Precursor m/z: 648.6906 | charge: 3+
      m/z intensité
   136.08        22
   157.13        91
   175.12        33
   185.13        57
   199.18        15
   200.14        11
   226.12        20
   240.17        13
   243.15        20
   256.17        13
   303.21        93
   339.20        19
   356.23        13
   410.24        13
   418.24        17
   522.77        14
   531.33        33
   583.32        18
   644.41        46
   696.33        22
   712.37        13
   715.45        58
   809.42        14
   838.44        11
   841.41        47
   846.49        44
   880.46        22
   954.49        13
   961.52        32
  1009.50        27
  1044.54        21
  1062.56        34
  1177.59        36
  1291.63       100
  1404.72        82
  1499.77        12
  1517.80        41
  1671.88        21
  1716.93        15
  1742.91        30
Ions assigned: 175.12 = y1; 303.21 = y2; 418.24 = y3; 531.33 = y4; 644.41 = y5; 715.45 = y6; 846.49 = y7; 961.52 = y8; 1062.56 = y9; 1177.59 = y10; 1291.63 = y11; 1404.72 = y12; 1517.80 = y13; 185.13 = b2; 256.17 = b3; 1671.88 = y14-NH3; 1742.91 = y15-NH3; 410.24 = b4-NH3; 157.13 = a2; 243.15 = int. AK[Carbamyl]; 356.23 = int. IAK[Carbamyl]
Proposed sequence: AIAK[Carbamyl]LLNDTDMAIIDKR (fairly high, 90%)
Mods: carbamylation on K4 | Molecular formula: C83H146N24O27S | Theoretical neutral mass: 1943.0510 Da | Mass error: -0.5 ppm | Matched intensity: 72% | Taxon: Enterobacter cloacae | Measured neutral mass: 1943.050 Da

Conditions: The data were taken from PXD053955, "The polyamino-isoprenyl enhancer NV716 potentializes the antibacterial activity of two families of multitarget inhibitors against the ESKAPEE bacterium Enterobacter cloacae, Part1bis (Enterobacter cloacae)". Source organism: Enterobacter cloacae. Sample details: strain: ATCC 23355; material: cell lysate; extract: streptavidin enrichment of click-labelled proteins. The protease here was trypsin. Spectrometer: Q Exactive Plus. The software merged each recognised isotope cluster into one peak at charge 1.